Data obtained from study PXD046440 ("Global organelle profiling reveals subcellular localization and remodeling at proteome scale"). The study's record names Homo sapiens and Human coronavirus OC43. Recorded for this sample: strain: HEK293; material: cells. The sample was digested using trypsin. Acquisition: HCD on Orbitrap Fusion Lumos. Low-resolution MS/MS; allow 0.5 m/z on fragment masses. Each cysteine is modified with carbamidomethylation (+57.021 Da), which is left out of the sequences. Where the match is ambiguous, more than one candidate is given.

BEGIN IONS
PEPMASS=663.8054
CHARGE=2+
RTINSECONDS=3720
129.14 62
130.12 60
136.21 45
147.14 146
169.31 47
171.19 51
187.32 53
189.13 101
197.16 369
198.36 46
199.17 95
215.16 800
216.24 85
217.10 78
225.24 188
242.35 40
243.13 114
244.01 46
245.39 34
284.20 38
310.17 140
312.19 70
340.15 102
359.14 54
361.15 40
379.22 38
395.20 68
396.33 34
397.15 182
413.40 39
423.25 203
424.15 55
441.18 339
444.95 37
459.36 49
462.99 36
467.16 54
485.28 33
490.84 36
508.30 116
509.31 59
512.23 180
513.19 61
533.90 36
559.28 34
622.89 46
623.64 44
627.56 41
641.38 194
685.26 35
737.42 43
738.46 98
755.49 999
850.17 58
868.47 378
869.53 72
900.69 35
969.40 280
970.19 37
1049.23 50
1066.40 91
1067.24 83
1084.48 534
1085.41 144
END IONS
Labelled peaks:
| m/z | ion |
|---|---|
| 147.14 | y1 +K |
| 310.17 | y2 +Y |
| 397.15 | y3 +S |
| 512.23 | y4 +D |
| 641.38 | y5 +E |
| 755.49 | y6 +N |
| 868.47 | y7 +L |
| 969.40 | y8 +T |
| 485.28 | y8²⁺ |
| 1084.48 | y9 +D |
| 243.13 | b2 +EL |
| 129.14 | y1-H2O |
| 379.22 | y3-H2O |
| 1066.40 | y9-H2O |
| 225.24 | b2-H2O |
| 340.15 | b3-H2O |
| 441.18 | b4-H2O |
| 215.16 | a2 |
| 136.21 | imm. Y |
| 513.19 | y4 isotope |
| 869.53 | y7 isotope |
| 1085.41 | y9 isotope |
Interpretation: ELDTLNEDSYK
How sure: confident
Other contenders: none in contention
Elemental formula: C56H87N13O24
Calculated mass: 1325.5987 Da
Mass error: -1.8 ppm
Matched intensity: 65%
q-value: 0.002
Cleavage: one end was not made by the enzyme